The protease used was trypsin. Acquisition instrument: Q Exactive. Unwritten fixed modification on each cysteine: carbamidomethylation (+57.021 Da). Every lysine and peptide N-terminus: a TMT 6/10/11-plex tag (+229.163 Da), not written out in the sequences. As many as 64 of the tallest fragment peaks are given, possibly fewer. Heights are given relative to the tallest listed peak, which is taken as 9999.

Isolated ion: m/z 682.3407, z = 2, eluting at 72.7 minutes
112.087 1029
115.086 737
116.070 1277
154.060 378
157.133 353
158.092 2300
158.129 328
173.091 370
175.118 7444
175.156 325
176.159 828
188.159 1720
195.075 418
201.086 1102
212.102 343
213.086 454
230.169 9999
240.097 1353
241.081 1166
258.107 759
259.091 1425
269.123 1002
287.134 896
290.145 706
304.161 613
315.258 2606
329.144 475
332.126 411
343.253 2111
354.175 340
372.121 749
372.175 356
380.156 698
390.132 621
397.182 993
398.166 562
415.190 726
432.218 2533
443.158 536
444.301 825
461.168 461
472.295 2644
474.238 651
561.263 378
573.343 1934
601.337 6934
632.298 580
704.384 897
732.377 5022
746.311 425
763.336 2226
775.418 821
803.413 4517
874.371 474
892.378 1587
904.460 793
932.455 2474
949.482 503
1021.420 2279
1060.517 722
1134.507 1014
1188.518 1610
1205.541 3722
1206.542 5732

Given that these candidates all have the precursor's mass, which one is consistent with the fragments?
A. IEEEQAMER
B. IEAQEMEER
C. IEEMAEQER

C. b and y ions matched to peaks: 9 for A, 7 for B and 15 for C.

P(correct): 0.99
Explained peaks:
  230.17 cleaved tag
  175.12 y1
  601.34 b3
  732.38 b4
  803.41 b5
  472.30 b2
  315.26 a1
  432.22 y3
  932.46 b6
  158.09 y1-17
  1021.42 y8
  763.34 y6
  343.25 b1
  573.34 a3
  892.38 y7
  259.09 EE internal
  240.10 EQ-18 internal
  241.08 EE-18 internal
  201.09 AE internal
  112.09 imm. R-17
  704.38 a4
  287.13 y2-17
  444.30 a2
  775.42 a5
  904.46 a6
  258.11 EQ internal
  372.12 EEM-18 internal
  415.19 y3-17
  1060.52 b7
  390.13 EEM internal
  304.16 y2
  632.30 y5
  329.14 AEQ internal
  874.37 y7-18
  461.17 EEMA internal
  746.31 y6-17
  332.13 EMA internal
  561.26 y4
  173.09 AE-28 internal